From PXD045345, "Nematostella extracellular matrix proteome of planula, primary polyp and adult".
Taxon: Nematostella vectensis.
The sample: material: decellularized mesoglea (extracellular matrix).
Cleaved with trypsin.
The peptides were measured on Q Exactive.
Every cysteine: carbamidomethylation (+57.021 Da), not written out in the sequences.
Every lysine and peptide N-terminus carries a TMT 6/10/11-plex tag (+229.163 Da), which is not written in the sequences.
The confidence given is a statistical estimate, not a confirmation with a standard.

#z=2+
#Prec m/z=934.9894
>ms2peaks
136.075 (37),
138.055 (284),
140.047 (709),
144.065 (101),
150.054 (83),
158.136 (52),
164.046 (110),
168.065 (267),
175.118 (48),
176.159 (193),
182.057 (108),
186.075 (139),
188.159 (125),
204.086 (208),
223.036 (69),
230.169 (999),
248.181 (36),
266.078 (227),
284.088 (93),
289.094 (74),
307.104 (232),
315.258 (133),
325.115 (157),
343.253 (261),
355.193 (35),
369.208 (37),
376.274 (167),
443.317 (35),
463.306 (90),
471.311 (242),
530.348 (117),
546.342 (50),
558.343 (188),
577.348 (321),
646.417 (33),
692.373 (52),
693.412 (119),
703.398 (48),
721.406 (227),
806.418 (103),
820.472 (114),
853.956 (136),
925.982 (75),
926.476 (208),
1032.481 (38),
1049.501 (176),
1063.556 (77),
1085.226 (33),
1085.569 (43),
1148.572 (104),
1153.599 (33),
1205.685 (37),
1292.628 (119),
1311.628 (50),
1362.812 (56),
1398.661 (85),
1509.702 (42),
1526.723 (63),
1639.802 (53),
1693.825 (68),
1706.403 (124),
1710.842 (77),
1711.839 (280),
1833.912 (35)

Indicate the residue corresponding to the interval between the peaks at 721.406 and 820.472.
Subtraction gives 99.066, which matches the residue mass of valine (V) (99.068).

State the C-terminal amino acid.
It is lysine (K).

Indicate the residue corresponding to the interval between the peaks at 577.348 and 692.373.
The residue mass of aspartate (D) is 115.027, which matches the gap of 115.025.

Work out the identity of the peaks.
376.27 y1 | 463.31 y2 | 577.35 y3 | 692.37 y4 | 806.42 y5 | 1049.50 y7 | 1148.57 y8 | 1311.63 y9 | 1398.66 y10 | 1526.72 y11 | 343.25 b1 | 471.31 b2 | 558.34 b3 | 721.41 b4 | 820.47 b5 | 1063.56 b7 | 1292.63 b9 | 1032.48 y7-17 | 1509.70 y11-17 | 703.40 b4-18 | 315.26 a1 | 443.32 a2 | 530.35 a3 | 693.41 a4 | 925.98 parent-18(2+) | 926.48 parent-17(2+) | 136.08 Y immonium | 230.17 intact tag

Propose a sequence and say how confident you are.
LQSYVNENDNSK
How sure: almost certain, 99%

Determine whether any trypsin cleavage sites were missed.
Missed sites: 0.